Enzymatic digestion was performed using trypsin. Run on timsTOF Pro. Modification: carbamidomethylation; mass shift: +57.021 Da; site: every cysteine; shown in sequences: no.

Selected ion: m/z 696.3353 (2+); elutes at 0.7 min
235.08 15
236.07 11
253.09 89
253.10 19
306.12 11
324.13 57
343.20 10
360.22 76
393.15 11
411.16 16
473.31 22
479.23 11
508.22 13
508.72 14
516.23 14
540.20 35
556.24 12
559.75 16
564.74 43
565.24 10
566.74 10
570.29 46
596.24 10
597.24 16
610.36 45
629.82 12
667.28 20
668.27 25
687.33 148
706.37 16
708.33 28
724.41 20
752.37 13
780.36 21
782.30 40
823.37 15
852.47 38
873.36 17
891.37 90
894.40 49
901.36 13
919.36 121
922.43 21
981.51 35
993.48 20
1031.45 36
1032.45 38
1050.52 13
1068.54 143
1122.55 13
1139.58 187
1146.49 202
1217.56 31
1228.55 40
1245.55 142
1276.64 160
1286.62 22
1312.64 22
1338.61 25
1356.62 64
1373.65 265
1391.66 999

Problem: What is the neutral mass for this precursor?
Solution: Evaluating 2 × (m/z − 1.00728) gives 1390.656 Da.

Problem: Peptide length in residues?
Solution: A total of 12 residues.

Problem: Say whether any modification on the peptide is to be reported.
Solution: The answer is no.

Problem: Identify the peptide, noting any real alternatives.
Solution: {"DHASEQNHINVK": "99%"}

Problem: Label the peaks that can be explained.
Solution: y3 360.22, y4 473.31, y5 610.36, y6 724.41, y7 852.47, y8 981.51, y9 1068.54, y10 1139.58, y10++ 570.29, y11 1276.64, b2 253.09, b3 324.13, b4 411.16, b5 540.20, b6 668.27, b7 782.30, b8 919.36, b9 1032.45, b10 1146.49, b11 1245.55, y9-H2O 1050.52, y10-NH3 1122.55, y11-H2O++ 629.82, b2-H2O 235.08, b3-H2O 306.12, b4-H2O 393.15, b8-H2O 901.36, b9-NH3++ 508.22, b10-H2O++ 564.74, b10-NH3++ 565.24, b11-NH3 1228.55, a8 891.37, a11 1217.56, prec-H2O++ 687.33, prec 1391.66, internal NHIN 479.23, b9-NH3++ M+1 508.72

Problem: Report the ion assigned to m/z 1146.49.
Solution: The peak at m/z 1146.49 is the ion b10, which here means the first 10 residues (DHASEQNHIN), charge 1+.

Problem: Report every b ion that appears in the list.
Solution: b2, b3, b4, b5, b6, b7, b8, b9, b10 and b11.